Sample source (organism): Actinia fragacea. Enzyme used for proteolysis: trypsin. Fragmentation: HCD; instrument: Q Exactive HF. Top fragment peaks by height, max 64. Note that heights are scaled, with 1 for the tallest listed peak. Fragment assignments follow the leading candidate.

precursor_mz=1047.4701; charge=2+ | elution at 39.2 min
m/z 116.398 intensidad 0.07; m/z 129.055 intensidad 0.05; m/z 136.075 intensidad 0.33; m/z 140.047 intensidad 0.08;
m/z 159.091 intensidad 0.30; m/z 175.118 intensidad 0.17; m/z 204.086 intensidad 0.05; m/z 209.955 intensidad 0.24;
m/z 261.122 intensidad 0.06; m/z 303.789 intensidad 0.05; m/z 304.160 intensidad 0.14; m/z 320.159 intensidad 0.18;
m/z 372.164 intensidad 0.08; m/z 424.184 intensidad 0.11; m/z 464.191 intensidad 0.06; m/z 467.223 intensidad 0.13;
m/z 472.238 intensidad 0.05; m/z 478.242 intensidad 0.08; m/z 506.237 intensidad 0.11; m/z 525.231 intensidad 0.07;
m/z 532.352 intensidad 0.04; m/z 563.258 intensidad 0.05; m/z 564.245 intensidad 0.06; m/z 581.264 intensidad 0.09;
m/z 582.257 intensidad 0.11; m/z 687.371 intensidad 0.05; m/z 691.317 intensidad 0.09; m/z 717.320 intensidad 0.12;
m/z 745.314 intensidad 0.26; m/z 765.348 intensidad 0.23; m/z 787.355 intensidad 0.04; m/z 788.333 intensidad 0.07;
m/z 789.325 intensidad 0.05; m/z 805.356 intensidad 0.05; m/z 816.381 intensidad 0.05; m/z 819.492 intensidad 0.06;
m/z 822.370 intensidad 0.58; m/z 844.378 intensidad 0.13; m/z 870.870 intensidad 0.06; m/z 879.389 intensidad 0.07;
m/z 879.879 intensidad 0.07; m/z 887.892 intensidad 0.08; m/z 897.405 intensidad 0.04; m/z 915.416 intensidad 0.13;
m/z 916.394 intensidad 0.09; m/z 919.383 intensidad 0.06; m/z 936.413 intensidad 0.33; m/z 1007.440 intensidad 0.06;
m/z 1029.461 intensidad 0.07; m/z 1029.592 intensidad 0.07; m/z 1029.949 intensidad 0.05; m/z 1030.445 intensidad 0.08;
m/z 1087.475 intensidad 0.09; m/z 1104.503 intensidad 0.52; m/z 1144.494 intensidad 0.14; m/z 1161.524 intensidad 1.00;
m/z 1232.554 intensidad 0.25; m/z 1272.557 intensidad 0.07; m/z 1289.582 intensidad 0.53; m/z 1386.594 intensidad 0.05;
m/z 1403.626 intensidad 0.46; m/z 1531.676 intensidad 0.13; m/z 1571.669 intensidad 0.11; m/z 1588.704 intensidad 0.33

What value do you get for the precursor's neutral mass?
Computed: 2092.926 Da. Method: (m/z − 1.00728) × 2.

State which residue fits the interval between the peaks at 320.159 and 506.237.
The gap comes to 186.078. The residue that fits is tryptophan (W), residue mass 186.079.

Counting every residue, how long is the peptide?
The peptide has 20 residues.

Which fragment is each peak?
175.118 (y1); 304.160 (y2); 467.223 (y3); 581.264 (y4); 765.348 (y6); 822.370 (y7); 936.413 (y8); 1007.440 (y9); 1104.503 (y10); 1161.524 (y11); 1232.554 (y12); 1289.582 (y13); 1403.626 (y14); 1531.676 (y15); 1588.704 (y16); 887.892 (y17(2+)); 320.159 (b3); 506.237 (b4); 563.258 (b5); 691.317 (b6); 805.356 (b7); 919.383 (y8-17); 1144.494 (y11-17); 1386.594 (y14-17); 1571.669 (y16-17); 879.389 (y17-17(2+)); 787.355 (b7-18); 788.333 (b7-17); 844.378 (b8-18); 915.416 (b9-18); 916.394 (b9-17); 478.242 (a4); 372.164 (WGQ internal); 464.191 (GYWG internal); 136.075 (Imm-Y); 159.091 (Imm-W)

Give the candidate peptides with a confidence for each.
VGYWGQNGAGPANGPSNYER
Probability: 99%

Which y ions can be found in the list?
y1, y2, y3, y4, y6, y7, y8, y9, y10, y11, y12, y13, y14, y15, y16 and y17.

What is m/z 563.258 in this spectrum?
The peak at m/z 563.258 comes from b5, that is, the first 5 residues (VGYWG), charge 1+.

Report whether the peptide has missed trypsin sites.
Zero missed sites.